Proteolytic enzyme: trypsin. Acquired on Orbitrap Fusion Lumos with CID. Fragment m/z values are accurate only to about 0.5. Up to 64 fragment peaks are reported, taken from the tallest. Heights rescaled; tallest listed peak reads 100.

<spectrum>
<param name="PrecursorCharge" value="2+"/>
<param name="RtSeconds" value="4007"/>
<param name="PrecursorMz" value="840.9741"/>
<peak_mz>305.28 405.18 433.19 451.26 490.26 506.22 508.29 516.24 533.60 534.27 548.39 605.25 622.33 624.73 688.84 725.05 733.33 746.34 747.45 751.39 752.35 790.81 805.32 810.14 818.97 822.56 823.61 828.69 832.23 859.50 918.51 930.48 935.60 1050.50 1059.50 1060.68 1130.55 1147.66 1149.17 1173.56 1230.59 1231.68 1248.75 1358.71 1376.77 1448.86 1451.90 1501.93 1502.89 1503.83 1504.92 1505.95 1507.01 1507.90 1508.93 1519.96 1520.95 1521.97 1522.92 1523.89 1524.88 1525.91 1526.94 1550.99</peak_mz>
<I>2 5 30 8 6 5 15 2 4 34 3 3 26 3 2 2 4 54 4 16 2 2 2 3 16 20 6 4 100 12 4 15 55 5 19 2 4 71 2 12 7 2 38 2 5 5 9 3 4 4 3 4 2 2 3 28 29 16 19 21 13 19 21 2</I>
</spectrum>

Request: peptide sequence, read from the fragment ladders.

With m/z 840.9741 and charge 2+, the precursor has a neutral mass of 1679.934 Da.

y series, C-terminal end first, starting from the mass of water plus a proton (19.018):
y1 451.26: +432.24 = K(+304.21)
y2 508.29: +57.03 = G
y3 622.33: +114.04 = N
y4 751.39: +129.06 = E
y5 822.56: +71.17 = A
y6 935.60: +113.04 = L/I
y7 1050.50: +114.90 = D
y8 1147.66: +97.16 = P
y9 1248.75: +101.09 = T
Gap from the last y ion to MH+: 432.19 = Q with the terminal +304.21

Here is the b series, read from the N-terminus and starting from a proton (1.007):
b1 433.19: +432.18 = Q with the terminal +304.21
b2 534.27: +101.08 = T
b4 746.34: +212.07 = possibly D + P, or L/I + V
b5 859.50: +113.16 = L/I
b6 930.48: +70.98 = A
b7 1059.50: +129.02 = E
b8 1173.56: +114.06 = N
Remaining mass between the last b ion and MH+ - H2O: 489.37 = possibly G + K(+304.21)

Calculated mass 1679.934 Da; matched peptide [TMTpro]-QTPDLAENGK[TMTpro]. Note that the steps do not separate L from I.

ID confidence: firm
What each peak is: y1 at 451.26, y2 at 508.29, y3 at 622.33, y4 at 751.39, y5 at 822.56, y6 at 935.60, y7 at 1050.50, y8 at 1147.66, y9 at 1248.75, y9 2+ at 624.73, b1 at 433.19, b2 at 534.27, b4 at 746.34, b5 at 859.50, b6 at 930.48, b7 at 1059.50, b8 at 1173.56, y2-H2O at 490.26, y3-NH3 at 605.25, y4-H2O at 733.33, y5-NH3 at 805.32, y6-NH3 at 918.51, y8-NH3 at 1130.55, b2-H2O at 516.24, a1 at 405.18, a2 at 506.22, prec-H2O 2+ at 832.23, b4 M+1 at 747.45, y4 M+1 at 752.35, y5 M+1 at 823.61, b7 M+1 at 1060.68